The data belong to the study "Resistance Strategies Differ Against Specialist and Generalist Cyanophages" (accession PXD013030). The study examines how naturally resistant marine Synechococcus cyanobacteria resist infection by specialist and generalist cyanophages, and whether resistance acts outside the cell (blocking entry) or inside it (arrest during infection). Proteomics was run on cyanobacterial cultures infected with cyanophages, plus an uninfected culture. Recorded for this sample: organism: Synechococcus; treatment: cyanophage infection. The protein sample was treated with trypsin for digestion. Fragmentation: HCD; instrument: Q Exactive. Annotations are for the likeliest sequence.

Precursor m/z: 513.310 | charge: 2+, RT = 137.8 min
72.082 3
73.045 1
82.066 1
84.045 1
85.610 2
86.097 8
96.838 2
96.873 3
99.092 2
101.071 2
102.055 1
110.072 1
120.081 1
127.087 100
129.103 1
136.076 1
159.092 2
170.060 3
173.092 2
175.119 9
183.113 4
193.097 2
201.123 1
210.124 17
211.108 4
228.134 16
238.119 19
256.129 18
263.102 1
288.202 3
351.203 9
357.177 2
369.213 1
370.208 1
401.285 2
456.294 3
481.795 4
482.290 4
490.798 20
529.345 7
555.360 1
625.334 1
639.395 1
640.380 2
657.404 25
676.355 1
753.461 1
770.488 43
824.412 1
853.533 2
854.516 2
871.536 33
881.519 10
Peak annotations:
84.045 → imm Q-NH3
86.097 → imm L/I
101.071 → imm Q
127.087 → a1+
175.119 → y1+
228.134 → a2+
238.119 → b2-H2O+
256.129 → b2+
288.202 → y2+
351.203 → b3-H2O+
369.213 → b3+
370.208 → IQQ internal
401.285 → y3+
529.345 → y4+
625.334 → b5+
640.380 → y5-NH3+
657.404 → y5+
753.461 → y6-NH3+
770.488 → y6+
853.533 → y7-H2O+
854.516 → y7-NH3+
871.536 → y7+
Proposed peptide: (cam)-PTIQQLIR
Assignment confidence: 0.75
Lower-ranked matches: -